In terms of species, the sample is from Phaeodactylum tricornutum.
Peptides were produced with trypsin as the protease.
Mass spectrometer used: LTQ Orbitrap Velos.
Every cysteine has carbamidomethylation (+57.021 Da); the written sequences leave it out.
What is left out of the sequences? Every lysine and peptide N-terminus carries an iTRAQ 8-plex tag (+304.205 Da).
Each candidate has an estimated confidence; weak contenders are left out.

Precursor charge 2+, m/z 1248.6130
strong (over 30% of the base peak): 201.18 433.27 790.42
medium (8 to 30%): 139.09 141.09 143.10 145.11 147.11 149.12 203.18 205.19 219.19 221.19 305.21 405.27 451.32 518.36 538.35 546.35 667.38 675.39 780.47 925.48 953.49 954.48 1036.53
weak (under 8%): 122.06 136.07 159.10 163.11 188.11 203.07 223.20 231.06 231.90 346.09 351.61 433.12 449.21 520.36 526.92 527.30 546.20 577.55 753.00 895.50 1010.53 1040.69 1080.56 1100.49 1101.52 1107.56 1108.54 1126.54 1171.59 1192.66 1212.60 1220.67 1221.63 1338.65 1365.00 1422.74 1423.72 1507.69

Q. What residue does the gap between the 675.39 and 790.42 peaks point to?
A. The spacing comes out at 115.03. That corresponds to aspartate (D), residue mass 115.03.

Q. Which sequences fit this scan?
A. QIEDYM[+15.9949]ALSDDDLESK, probability 0.99

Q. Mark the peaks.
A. 136.07 imm Y; 231.06 internal DD; 305.21 cleaved tag; 346.09 internal DDD; 405.27 a(1); 433.27 b(1); 451.32 y(1); 518.36 a(2); 538.35 y(2); 546.35 b(2); 667.38 y(3); 675.39 b(3); 780.47 y(4); 790.42 b(4); 895.50 y(5); 925.48 a(5); 953.49 b(5); 1010.53 y(6); 1036.53 b(6)-CH4SO; 1108.54 y(7)-NH3; 1212.60 y(8)

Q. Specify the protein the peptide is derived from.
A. Thioredoxin domain-containing protein (PTTT1_LOCUS926, A0A8J9T430), residues 97 to 112.

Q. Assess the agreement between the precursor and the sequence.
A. Calc. m/z 1248.6172, error -3.4 ppm.